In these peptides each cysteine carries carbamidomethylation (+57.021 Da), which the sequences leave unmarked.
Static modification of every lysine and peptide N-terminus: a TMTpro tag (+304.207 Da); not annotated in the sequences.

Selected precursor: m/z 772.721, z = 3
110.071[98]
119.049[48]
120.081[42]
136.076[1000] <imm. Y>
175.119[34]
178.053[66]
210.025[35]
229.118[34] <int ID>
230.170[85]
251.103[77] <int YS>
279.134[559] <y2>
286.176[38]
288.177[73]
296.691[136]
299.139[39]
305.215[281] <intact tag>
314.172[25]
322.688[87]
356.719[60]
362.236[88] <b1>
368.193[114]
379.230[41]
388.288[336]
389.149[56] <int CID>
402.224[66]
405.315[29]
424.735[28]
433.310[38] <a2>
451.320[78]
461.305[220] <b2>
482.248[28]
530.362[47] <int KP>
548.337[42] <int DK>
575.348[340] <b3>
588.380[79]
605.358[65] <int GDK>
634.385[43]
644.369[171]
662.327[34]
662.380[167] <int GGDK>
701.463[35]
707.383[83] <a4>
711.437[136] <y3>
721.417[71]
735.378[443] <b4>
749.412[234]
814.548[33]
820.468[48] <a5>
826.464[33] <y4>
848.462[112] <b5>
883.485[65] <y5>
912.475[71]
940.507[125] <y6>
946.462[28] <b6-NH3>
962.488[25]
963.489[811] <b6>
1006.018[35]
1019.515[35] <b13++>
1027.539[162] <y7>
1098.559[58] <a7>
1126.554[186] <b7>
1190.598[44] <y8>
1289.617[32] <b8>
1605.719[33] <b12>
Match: GVNCIDYYSGGDKPY (confidence 99%)
PTMs: only the fixed ones
Theoretical neutral mass: 2315.1389 Da
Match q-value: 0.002
Precursor neutral mass: 2315.141 Da
Peptide ends: one end was not made by the enzyme

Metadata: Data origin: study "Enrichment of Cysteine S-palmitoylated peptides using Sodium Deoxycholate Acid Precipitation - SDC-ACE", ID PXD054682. Species listed for the study: Acyrthosiphon pisum and Mus musculus. The sample: material: tissue membrane protein fraction (pooled TMT mix of six tissues); tmt channels: kidney, heart, brain, liver, brown adipose tissue, white adipose tissue (2 replicates each), tissue mixture; extract: SDC-ACE enriched de-palmitoylated peptides; method: TMTpro labelling, high pH RP fractionation, Orbitrap Exploris 480, HCD; fraction: high pH fraction 04. The proteins had been digested by trypsin. Fragmentation was carried out by HCD.